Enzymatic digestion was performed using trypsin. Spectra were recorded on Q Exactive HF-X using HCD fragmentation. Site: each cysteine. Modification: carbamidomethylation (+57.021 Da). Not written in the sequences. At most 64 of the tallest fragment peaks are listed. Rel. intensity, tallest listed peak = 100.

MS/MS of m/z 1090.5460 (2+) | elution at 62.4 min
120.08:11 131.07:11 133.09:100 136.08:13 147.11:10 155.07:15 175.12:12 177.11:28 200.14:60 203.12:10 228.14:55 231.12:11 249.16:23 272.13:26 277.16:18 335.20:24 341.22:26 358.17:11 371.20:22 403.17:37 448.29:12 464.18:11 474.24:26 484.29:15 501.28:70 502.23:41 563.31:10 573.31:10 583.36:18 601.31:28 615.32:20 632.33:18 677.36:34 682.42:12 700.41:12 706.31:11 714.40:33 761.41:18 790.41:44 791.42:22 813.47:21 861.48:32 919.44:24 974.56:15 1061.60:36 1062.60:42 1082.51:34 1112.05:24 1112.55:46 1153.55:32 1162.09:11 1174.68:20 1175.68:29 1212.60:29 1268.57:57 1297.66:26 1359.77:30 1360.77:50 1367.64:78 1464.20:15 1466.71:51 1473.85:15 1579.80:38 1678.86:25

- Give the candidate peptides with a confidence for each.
  MVDGVVLVVDAYEGTMPQTR
Posterior probability: 90%

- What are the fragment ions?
  136.08 (immonium Y) | 175.12 (y1) | 203.12 (a2) | 231.12 (b2) | 272.13 (internal VDG) | 371.20 (internal VDGV) | 403.17 (b4) | 501.28 (y4) | 573.31 (a6) | 601.31 (b6) | 632.33 (y5) | 714.40 (b7) | 813.47 (b8) | 919.44 (y8) | 1082.51 (y9) | 1153.55 (y10) | 1268.57 (y11) | 1367.64 (y12) | 1466.71 (y13) | 1579.80 (y14) | 1678.86 (y15)

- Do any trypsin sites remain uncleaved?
  No missed cleavages.

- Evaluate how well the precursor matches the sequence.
  The theoretical m/z is 1090.5399, which gives an error of +5.6 ppm.

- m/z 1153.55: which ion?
  Ion y10 is the peak at m/z 1153.55: the last 10 residues (AYEGTMPQTR), charge 1+.

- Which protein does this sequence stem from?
  Large ribosomal subunit assembly factor BipA (typA, A0A2R8A0V0, Carnobacterium divergens), residues 93 to 112 (shared; other genes: 1).